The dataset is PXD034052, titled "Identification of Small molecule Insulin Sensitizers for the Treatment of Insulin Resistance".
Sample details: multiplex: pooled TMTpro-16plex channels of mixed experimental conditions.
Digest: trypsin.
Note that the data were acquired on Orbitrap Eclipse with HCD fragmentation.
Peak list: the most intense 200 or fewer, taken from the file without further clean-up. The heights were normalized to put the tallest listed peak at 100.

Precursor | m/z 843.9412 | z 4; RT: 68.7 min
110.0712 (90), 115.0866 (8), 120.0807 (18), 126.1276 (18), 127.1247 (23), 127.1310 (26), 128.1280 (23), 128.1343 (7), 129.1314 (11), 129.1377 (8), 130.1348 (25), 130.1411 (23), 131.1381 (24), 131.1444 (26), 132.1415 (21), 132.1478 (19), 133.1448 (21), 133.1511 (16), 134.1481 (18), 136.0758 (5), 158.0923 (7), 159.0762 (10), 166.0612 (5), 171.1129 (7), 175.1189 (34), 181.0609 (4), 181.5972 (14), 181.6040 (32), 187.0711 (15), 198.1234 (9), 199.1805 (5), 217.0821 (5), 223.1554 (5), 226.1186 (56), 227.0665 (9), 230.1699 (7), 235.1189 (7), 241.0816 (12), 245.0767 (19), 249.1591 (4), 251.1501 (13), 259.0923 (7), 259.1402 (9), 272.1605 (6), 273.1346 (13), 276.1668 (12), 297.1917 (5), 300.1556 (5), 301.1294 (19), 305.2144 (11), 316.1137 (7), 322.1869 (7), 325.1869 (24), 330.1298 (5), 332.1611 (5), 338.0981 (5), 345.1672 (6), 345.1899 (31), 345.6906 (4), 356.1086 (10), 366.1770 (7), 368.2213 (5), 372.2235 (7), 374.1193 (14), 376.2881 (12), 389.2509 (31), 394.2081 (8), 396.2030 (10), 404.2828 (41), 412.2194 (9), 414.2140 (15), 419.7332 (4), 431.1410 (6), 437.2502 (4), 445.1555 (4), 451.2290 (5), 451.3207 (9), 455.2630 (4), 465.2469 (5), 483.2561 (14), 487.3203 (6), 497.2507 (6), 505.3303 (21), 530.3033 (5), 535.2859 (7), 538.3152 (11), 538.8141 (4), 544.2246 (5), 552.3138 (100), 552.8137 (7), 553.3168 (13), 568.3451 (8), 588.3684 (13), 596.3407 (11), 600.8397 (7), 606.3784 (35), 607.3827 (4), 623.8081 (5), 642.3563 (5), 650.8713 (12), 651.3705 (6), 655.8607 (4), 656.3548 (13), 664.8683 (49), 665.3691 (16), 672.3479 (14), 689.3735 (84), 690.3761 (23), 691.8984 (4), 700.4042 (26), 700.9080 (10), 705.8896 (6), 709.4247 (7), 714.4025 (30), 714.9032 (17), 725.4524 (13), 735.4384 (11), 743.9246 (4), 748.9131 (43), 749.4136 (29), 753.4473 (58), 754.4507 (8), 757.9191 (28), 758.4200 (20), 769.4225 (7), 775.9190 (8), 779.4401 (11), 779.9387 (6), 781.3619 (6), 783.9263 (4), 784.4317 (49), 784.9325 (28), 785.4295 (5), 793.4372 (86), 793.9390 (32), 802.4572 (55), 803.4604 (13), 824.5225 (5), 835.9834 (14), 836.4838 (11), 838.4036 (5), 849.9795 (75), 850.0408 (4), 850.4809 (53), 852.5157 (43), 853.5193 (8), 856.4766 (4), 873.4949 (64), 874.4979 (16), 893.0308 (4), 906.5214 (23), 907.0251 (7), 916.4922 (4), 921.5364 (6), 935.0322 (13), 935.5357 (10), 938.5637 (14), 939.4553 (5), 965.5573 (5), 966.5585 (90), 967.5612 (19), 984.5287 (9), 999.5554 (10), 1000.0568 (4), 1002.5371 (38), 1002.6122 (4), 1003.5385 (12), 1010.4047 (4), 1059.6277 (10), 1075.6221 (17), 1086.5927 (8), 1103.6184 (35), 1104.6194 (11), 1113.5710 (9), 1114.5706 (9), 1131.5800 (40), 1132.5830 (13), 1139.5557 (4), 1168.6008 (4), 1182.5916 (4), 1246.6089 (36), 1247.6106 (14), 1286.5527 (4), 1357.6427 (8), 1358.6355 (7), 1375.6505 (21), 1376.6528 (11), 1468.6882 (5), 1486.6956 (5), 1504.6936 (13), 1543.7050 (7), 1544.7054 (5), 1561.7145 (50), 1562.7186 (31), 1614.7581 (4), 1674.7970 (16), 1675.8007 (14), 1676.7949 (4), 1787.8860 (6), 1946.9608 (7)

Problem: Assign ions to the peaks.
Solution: y1 +R (175.1189), y2 +T (276.1668), y3 +L (389.2509), y4 +Y (552.3138), y5 +H (689.3735), y5^2 (345.1899), y6 +L (802.4572), y7 +A (873.4949), y7^2 (437.2502), y8 +E (1002.5371), y9 +E (1131.5800), y10 +D (1246.6089), y10^2 (623.8081), y11 +E (1375.6505), y12 +E (1504.6936), y13 +G (1561.7145), y13^2 (781.3619), y14 +L (1674.7970), y15 +L (1787.8860), b1 +[TMTpro]-V (404.2828), b2 +T (505.3303), b3 +T (606.3784), b4 +F (753.4473), b5 +V (852.5157), b6 +N (966.5585), b7 +H (1103.6184), b8^2 +P (600.8397), b9^2 +Q (664.8683), b10^2 +V (714.4025), b11^2 +S (757.9191), b12^2 +A (793.4372), b13^2 +L (849.9795), b14^2 +L (906.5214), b15^2 +G (935.0322), b16^2 +E (999.5554), y1-NH3 (158.0923), y2-NH3 (259.1402), y3-NH3 (372.2235), y4-NH3 (535.2859), y5-NH3 (672.3479), y8-H2O (984.5287), y9-H2O (1113.5710), y11-H2O (1357.6427), y13-H2O (1543.7050), b2-H2O (487.3203), b3-H2O (588.3684), b4-H2O (735.4384), b7-NH3 (1086.5927), b9-H2O^2 (655.8607), b9-NH3^2 (656.3548), b10-NH3^2 (705.8896), b11-H2O^2 (748.9131), a1 (376.2881), a4 (725.4524), a5 (824.5225), a6 (938.5637), a7 (1075.6221), internal-SA (159.0762), internal-LG (171.1129), internal-GE (187.0711), internal-PQ-CO (198.1234), internal-ED-CO (217.0821), internal-LH-CO (223.1554), internal-PQ (226.1186), internal-ED-H2O (227.0665), internal-HP (235.1189), internal-EE-H2O (241.0816), internal-ED (245.0767), internal-LH (251.1501), internal-EE (259.0923), internal-SAL (272.1605), internal-HY-CO (273.1346), internal-LGE (300.1556), internal-HY (301.1294), internal-GEE (316.1137), internal-ALH (322.1869), internal-PQV (325.1869), internal-EEA (330.1298), internal-EED-H2O (356.1086), internal-EED (374.1193), internal-PQVS (412.2194), internal-LHY (414.2140), internal-GEED (431.1410), internal-DEEA (445.1555), internal-EALH (451.2290), internal-PQVSA (483.2561), internal-PQVSAL (596.3407), imm. H (110.0712), imm. F (120.0807), imm. Y (136.0758), intact tag (305.2144), reporter (126.1276), reporter (127.1247), reporter (127.1310), reporter (128.1280), reporter (128.1343), reporter (129.1314), reporter (129.1377), reporter (130.1348), reporter (130.1411), reporter (131.1381), reporter (131.1444), reporter (132.1415), reporter (132.1478), reporter (133.1448), reporter (133.1511), reporter (134.1481), y5^2 M+1 (345.6906), y4 M+1 (553.3168), b3 M+1 (607.3827), b9^2 M+1 (665.3691), y5 M+1 (690.3761), b10^2 M+1 (714.9032), b11-H2O^2 M+1 (749.4136), b4 M+1 (754.4507), b11^2 M+1 (758.4200), b12^2 M+1 (793.9390), y6 M+1 (803.4604), b13^2 M+1 (850.4809), b5 M+1 (853.5193), y7 M+1 (874.4979), b14^2 M+1 (907.0251), b15^2 M+1 (935.5357), b6 M+1 (967.5612), b16^2 M+1 (1000.0568), y8 M+1 (1003.5385), b7 M+1 (1104.6194), y9-H2O M+1 (1114.5706), y9 M+1 (1132.5830), y10 M+1 (1247.6106), y11-H2O M+1 (1358.6355), y11 M+1 (1376.6528), y13-H2O M+1 (1544.7054), y13 M+1 (1562.7186), y14 M+1 (1675.8007), y14 M+2 (1676.7949)

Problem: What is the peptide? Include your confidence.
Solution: [TMTpro]-VTTFVNHPQVSALLGEEDEEALHYLTR
Match confidence: 99%

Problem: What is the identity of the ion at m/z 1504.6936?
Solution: The annotation at m/z 1504.6936 is y12, which stands for the last 12 residues (EEDEEALHYLTR), charge 1+.